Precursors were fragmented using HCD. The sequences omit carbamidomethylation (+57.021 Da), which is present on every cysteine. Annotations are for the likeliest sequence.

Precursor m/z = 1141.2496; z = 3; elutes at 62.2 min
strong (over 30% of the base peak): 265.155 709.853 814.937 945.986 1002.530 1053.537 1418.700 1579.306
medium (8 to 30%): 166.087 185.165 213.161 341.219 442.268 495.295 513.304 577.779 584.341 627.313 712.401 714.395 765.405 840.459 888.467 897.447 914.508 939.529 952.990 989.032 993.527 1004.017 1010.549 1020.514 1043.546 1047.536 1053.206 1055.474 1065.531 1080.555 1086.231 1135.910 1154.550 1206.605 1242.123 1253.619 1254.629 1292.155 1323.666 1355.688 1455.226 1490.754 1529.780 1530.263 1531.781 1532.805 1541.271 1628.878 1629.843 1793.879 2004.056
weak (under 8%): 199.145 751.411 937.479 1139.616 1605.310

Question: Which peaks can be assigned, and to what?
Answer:
166.087,y1 +F
265.155,y2 +V
714.395,y6
914.508,y8 +SI
1043.546,y9 +E
1418.700,y12 +PDY
709.853,y12(2+)
1531.781,y13 +L
1793.879,y15 +FD
897.447,y15(2+)
1020.514,y17(2+) +FV
1242.123,y21(2+)
1355.688,y23(2+) +QV
1455.226,y25(2+) +AQ
1490.754,y26(2+) +A
1541.271,y27(2+) +T
1605.310,y28(2+) +Q
213.161,b2 +LV
341.219,b3 +Q
442.268,b4 +T
513.304,b5 +A
584.341,b6 +A
712.401,b7 +Q
840.459,b8 +Q
939.529,b9 +V
1139.616,b11 +AE
1254.629,b12 +D
765.405,b14(2+) +KF
1628.878,b15 +V
814.937,b15(2+)
888.467,b16(2+) +F
945.986,b17(2+) +D
2004.056,b18 +L
1002.530,b18(2+)
1579.306,b28(2+)
495.295,b5-H2O
937.479,b17-NH3(2+)
185.165,a2
199.145,int VV

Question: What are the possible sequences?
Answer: {"LVQTAAQQVAEDKFVFDLPDYESINHVVVF": "confident"}

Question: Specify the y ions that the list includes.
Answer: y1, y2, y6, y8, y9, y12, y13, y15, y17, y21, y23, y25, y26, y27 and y28.

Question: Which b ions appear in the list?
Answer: b2, b3, b4, b5, b6, b7, b8, b9, b11, b12, b14, b15, b16, b17, b18 and b28.

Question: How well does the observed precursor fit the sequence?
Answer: The expected m/z is 1141.2487, making the error +0.8 ppm.

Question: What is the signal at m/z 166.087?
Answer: At m/z 166.087: y1, corresponding to the last residue (F), charge 1+.